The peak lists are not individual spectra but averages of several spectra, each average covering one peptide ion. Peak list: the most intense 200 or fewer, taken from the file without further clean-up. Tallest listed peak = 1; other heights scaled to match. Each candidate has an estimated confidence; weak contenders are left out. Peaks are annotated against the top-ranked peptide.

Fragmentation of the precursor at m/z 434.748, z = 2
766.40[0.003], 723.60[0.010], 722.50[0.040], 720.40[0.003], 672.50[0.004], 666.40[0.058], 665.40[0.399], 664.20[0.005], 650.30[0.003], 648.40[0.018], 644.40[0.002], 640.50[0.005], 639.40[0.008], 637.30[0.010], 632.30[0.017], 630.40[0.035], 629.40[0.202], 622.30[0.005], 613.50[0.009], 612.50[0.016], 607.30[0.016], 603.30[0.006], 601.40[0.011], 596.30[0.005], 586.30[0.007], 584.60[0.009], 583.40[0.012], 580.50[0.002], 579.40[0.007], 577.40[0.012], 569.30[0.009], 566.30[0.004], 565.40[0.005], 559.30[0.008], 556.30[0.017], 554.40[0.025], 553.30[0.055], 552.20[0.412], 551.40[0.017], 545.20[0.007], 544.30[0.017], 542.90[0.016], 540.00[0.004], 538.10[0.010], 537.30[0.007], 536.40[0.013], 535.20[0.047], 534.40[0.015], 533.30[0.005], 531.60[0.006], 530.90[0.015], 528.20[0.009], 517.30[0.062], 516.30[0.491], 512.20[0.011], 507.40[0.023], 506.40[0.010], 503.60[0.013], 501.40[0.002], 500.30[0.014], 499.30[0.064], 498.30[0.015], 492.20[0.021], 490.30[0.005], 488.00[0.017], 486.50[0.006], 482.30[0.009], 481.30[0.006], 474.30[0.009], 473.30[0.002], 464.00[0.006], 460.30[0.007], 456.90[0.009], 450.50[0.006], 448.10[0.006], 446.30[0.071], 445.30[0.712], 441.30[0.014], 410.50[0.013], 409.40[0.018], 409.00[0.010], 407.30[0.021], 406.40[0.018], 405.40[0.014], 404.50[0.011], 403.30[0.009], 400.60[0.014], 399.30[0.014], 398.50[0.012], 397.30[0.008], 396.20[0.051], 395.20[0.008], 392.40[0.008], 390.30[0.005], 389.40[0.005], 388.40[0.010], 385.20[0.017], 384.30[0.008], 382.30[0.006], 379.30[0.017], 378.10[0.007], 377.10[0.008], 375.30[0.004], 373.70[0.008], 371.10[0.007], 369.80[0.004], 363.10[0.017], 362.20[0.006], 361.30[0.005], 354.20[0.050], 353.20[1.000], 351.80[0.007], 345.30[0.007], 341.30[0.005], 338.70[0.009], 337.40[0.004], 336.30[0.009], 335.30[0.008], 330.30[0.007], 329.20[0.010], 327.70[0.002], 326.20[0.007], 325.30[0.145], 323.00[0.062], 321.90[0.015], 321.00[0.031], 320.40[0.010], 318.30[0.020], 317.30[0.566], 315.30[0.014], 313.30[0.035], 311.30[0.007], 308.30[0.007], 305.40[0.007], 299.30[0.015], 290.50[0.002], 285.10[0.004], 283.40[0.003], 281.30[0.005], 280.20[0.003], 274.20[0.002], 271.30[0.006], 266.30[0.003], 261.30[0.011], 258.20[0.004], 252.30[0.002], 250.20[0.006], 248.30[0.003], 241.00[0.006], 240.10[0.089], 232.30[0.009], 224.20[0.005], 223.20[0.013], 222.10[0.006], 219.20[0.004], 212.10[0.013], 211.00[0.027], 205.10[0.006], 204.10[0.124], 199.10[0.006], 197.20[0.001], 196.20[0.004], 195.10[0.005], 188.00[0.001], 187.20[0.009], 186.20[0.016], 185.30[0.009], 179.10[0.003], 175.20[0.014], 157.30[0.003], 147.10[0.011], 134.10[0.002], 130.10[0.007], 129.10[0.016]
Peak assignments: 204.10 [y2], 317.30 [y3], 445.30 [y4], 516.30 [y5], 629.40 [y6], 240.10 [b2], 353.20 [b3], 552.20 [b5], 665.40 [b6], 722.50 [b7], 499.30 [y5-NH3], 407.30 [b4-NH3], 535.20 [b5-NH3], 325.30 [a3], 396.20 [a4], 354.20 [b3 iso1], 446.30 [y4 iso1], 500.30 [y5-NH3 iso1], 517.30 [y5 iso1], 553.30 [b5 iso1], 630.40 [y6 iso1], 666.40 [b6 iso1], 723.60 [b7 iso1]
What it could be: {"Q[Gln->pyro-Glu]QLAQLGK": "99%"}
Monoisotopic mass: 867.4814 Da
Bond coverage: 6 of 7
Protein's organism: Escherichia coli

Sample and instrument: Taxonomy: Escherichia coli. Precursor fragmentation: CID. The fragment scans are low resolution (about ±0.5 m/z).